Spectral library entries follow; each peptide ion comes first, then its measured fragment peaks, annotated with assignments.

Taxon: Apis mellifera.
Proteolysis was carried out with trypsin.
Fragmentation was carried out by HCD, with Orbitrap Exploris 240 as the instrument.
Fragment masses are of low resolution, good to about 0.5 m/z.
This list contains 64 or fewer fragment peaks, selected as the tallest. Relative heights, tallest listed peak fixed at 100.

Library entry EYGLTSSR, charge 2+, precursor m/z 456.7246
110.2 100.0
143.2 89.3
175.2 62.7 "y1"
136.1 61.2 "Imm-Y"
450.3 56.6 "y4"
744.5 48.5
129.2 38.8
564.4 36.4 "b5"
244.2 34.0
322.3 32.8 "a3"
451.3 31.2
621.4 30.9
120.2 30.6
235.2 28.2
433.3 27.6
147.2 26.8
171.2 25.8
130.1 24.4
187.2 24.2
583.3 23.6
530.3 22.6
247.2 22.2
158.2 21.5 "y1-NH3"
159.2 21.3
265.2 19.4 "a2"
102.2 19.4 "a1"
374.2 18.4
727.5 18.4
745.6 17.0
223.2 17.0
620.4 16.5 "y6"
349.3 16.2 "y3"
547.3 15.5
226.2 15.3
416.3 15.2
212.3 15.1
712.3 15.0
157.2 15.0 "y1-H2O"
643.5 14.8
266.1 14.5
273.1 14.4
644.4 14.3
275.2 13.8 "b2-H2O"
565.3 13.8 "b5 isotope"
101.2 13.6
371.3 13.6
575.3 13.6
661.4 13.4
204.3 13.4
276.2 13.3
301.2 13.2
231.2 13.2
181.2 12.9
555.2 12.7
133.2 12.6
227.3 12.4
195.1 12.3
248.2 12.1
245.2 12.0
254.2 11.9
305.2 11.6
272.2 11.4
202.1 11.3
137.2 11.3
Confidence in the match: 0.90

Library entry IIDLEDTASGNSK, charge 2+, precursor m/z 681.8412
199.2 100.0 "a2"
342.3 47.7 "b3"
1137.6 36.6
573.4 32.9
200.3 32.6
227.2 29.2 "b2"
492.3 21.8 "y5"
201.2 21.1
909.5 20.2
405.3 18.8 "y4"
343.2 17.1
1138.5 17.1
157.2 16.9
229.2 16.8
665.4 16.6
664.4 14.8 "y7"
341.3 14.2
493.2 14.2
230.2 13.8
783.5 13.6
563.3 13.5 "y6"
780.4 13.4
129.2 13.4 "y1-H2O"
574.4 13.2
564.3 13.0
217.2 12.9 "y2-NH3"
475.2 12.8 "y5-NH3"
228.2 12.7
147.1 12.5 "y1"
779.4 11.9 "y8"
1022.6 11.4
908.5 10.6 "y9"
202.2 10.4
213.2 10.0
243.2 9.4
426.2 9.4
234.2 8.7 "y2"
248.2 8.2
242.2 7.8
175.2 7.8
215.2 7.7
348.3 7.7 "y3"
1136.7 7.6 "y11"
406.3 7.6
427.3 7.6
260.2 7.4
358.1 7.3
183.2 7.1
326.2 6.5
910.4 6.5
216.3 6.2
328.2 6.1
784.5 6.1
891.5 6.1 "y9-NH3"
476.2 6.0
346.2 5.9
361.3 5.8
244.2 5.7
329.2 5.7
245.2 5.6
1021.6 5.5 "y10"
185.2 5.5
259.1 5.5
284.2 5.5
Confidence in the match: 0.99

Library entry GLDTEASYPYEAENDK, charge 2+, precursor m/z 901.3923
965.5 100.0 "y8"
966.5 58.3 "y8 isotope"
143.2 48.7 "a2"
576.3 43.5 "y5"
390.3 34.0
171.2 33.0 "b2"
376.3 30.7 "y3"
217.2 29.5
505.3 27.9 "y4"
231.2 25.7
705.4 24.3 "y6"
199.2 23.4
261.2 23.2
286.3 22.8 "b3"
461.3 22.6
328.2 22.0
1128.6 20.4 "y9"
1215.7 19.4 "y10"
342.3 19.0
233.2 18.7
213.2 18.1
487.3 18.0 "y4-H2O"
563.4 16.9
387.3 16.8 "b4"
1286.7 15.8 "y11"
819.4 15.4 "b8-H2O"
590.3 15.2
262.2 14.7 "y2"
967.5 14.6
577.3 14.3 "y5 isotope"
369.2 14.1 "b4-H2O"
359.2 14.0 "y3-NH3 or a4"
400.3 13.8
1129.6 13.8 "y9 isotope"
189.2 13.5
948.5 13.5 "y8-NH3"
1216.6 13.5 "y10 isotope"
1287.6 13.1 "y11 isotope"
868.5 12.7 "y7"
346.2 12.6
201.2 12.5
136.3 12.3 "Imm-Y"
383.3 11.9
241.2 11.4
706.3 11.4 "y6 isotope"
302.2 10.9
470.3 10.4
440.2 10.2
370.2 10.2
498.3 9.9 "b5-H2O"
687.3 9.9 "y6-H2O"
331.3 9.7
506.2 9.5 "y4 isotope"
341.2 9.1
834.5 9.1
273.2 8.9
763.4 8.9
147.2 8.9 "y1"
227.2 8.9
457.3 8.8
259.1 8.7
203.2 8.6
330.2 8.6
312.2 8.3
Confidence in the match: 0.99

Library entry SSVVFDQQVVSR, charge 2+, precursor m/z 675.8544
244.2 100.0
256.2 76.3 "b3-H2O"
136.2 70.6
120.2 68.4 "Imm-F"
978.6 68.3 "y8"
129.2 59.5
245.2 57.1
147.2 50.5 "a2"
175.2 48.0 "y1 or b2"
199.2 46.5
235.2 46.2
159.1 45.6
398.2 45.3
217.2 45.0
183.3 43.8
262.2 43.7 "y2"
327.2 42.8
716.5 42.6 "y6"
529.4 40.3
658.4 40.3
288.3 38.9
263.2 37.1
831.5 36.3 "y7"
130.2 35.9
200.2 35.9
274.2 35.8 "b3"
979.6 35.4 "y8 isotope"
301.3 35.3
230.2 34.7
171.2 34.2
474.2 34.0
201.2 34.0
187.2 33.9
215.2 32.3
302.2 32.1
185.2 31.9
361.3 31.7 "y3"
328.2 31.3
228.2 30.0
221.2 29.5
414.3 28.3
545.3 28.3
243.2 28.2
517.3 27.7
1077.7 26.8 "y9"
346.2 26.3
226.2 26.2
313.3 26.0
211.2 25.9
247.2 25.9
249.2 25.7
213.2 25.6
233.2 23.9
227.2 23.5
456.2 23.4
314.2 23.2
258.2 23.0
223.2 22.9
186.2 22.8
472.3 22.3
460.3 22.0 "y4"
1078.6 22.0 "y9 isotope"
173.2 21.9
285.2 21.8
Confidence in the match: 0.99

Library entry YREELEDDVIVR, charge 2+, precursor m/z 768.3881
486.4 100.0 "y4"
1050.5 94.5 "b8"
175.2 87.9 "y1"
136.2 71.9
303.3 62.0 "b2-NH3"
601.4 51.0 "y5"
926.5 46.5
935.5 45.0 "b7"
1051.5 44.3 "b8 isotope"
1149.6 39.9 "b9"
272.3 36.2
257.2 34.2 "y2-NH3"
243.2 33.1
215.2 31.5
1216.7 25.3 "y10"
845.5 23.5 "y7"
129.2 22.3
213.1 22.2
716.5 21.0 "y6"
1217.7 20.8 "y10 isotope"
1262.8 20.2 "b10"
958.7 20.1 "y8"
185.3 19.5
320.2 18.7 "b2"
1087.6 18.7 "y9"
487.3 17.9 "y4 isotope"
936.4 17.4 "b7 isotope"
1150.5 17.1 "b9 isotope"
602.4 17.1 "y5 isotope"
169.1 16.2
1054.7 15.4
927.6 14.2
1361.8 13.8 "b11"
187.2 13.7
130.2 13.5
244.2 13.0
173.3 12.9
159.2 12.9
300.3 12.8
147.2 12.7
158.1 12.2 "y1-NH3"
928.4 12.0
371.2 12.0
413.2 11.3
304.2 11.2
217.2 11.2
211.3 11.1
387.3 10.9 "y3"
978.5 10.8
274.3 10.7 "y2"
269.2 10.3
199.2 10.2
259.2 10.2
311.2 10.2
1333.7 10.1 "a11"
245.2 10.0
820.5 9.9 "b6"
360.3 9.8
356.2 9.7
137.1 9.7
183.2 9.6
1263.6 9.5 "b10 isotope"
678.2 9.4
370.1 9.3
Confidence in the match: 0.99